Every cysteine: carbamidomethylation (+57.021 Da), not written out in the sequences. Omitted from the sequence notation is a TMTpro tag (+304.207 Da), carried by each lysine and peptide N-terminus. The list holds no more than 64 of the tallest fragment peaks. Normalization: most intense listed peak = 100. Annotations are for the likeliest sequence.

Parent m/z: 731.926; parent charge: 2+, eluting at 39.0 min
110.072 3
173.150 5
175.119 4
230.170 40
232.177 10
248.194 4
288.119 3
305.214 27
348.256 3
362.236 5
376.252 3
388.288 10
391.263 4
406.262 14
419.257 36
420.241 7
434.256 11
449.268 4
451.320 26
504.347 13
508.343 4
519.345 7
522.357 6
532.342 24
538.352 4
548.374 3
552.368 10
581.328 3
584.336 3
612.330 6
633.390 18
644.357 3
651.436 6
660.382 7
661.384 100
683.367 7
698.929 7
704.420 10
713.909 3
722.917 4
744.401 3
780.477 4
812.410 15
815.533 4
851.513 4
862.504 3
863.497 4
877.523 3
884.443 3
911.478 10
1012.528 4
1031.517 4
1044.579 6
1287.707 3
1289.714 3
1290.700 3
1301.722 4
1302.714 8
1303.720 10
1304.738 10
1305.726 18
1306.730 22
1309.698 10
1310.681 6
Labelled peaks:
451.320,y1 +K
552.368,y2 +T
651.436,y3 +V
780.477,y4 +E
851.513,y5 +A
362.236,b1 +G
449.268,b2 +S
612.330,b3 +Y
683.367,b4 +A
812.410,b5 +E
911.478,b6 +V
1012.528,b7 +T
584.336,a3
722.917,prec-H2O++
305.214,cleaved tag
Sequence: GSYAEVTK
Conf.: very strong, 99%
Also possible: none in contention
Elemental formula: C53[13C]14H109N11[15N]4O20 | Calculated mass: 1461.8324 Da | Intensity explained: 21% | Backbone bonds with an ion: 7 of 7 | Neutral mass: 1461.837 Da

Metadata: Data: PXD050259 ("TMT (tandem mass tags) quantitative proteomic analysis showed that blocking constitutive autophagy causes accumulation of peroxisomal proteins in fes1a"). The origin of the sample is Arabidopsis thaliana. Sample conditions: material: seedlings; medium: MS solid medium. Peptides were produced with trypsin as the protease. The measurements used Q Exactive HF as the mass spectrometer and HCD for fragmentation.